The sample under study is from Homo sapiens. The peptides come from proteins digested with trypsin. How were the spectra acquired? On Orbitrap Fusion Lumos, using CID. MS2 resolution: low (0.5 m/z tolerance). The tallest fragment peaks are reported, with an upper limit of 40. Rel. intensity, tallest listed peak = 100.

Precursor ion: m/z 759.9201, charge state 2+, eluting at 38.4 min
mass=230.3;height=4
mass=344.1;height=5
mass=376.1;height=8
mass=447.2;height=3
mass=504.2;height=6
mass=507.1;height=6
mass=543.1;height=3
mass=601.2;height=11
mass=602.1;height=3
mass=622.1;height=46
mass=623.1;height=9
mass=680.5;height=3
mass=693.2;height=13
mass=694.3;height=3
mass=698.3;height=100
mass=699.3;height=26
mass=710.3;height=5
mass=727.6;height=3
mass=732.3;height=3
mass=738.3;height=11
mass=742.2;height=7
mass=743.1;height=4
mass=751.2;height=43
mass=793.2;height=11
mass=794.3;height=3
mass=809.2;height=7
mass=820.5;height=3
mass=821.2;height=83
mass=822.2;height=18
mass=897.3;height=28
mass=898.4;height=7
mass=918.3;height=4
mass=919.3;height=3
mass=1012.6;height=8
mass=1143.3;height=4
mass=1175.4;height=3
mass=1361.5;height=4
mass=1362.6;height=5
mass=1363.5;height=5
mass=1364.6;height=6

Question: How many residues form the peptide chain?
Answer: The peptide is 10 residues long.

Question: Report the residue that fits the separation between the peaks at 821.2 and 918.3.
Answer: Between the peaks lies a gap of 97.1, matching proline (P), for which the residue mass is 97.1.

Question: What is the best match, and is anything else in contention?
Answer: [+229.1629]-NYDAQPPGAK[+229.1629] (99%)

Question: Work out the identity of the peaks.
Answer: b1 at 344.1; y1 at 376.1; y2 at 447.2; y3 at 504.2; b2 at 507.1; y4 at 601.2; y4 13C at 602.1; b3 at 622.1; b3 13C at 623.1; b4 at 693.2; b4 13C at 694.3; y5 at 698.3; y5 13C at 699.3; parent-H2O(2+) at 751.2; a5 at 793.2; y6-NH3 at 809.2; b5 at 821.2; b5 13C at 822.2; y7 at 897.3; y7 13C at 898.4; b6 at 918.3; b9 at 1143.3; y9 at 1175.4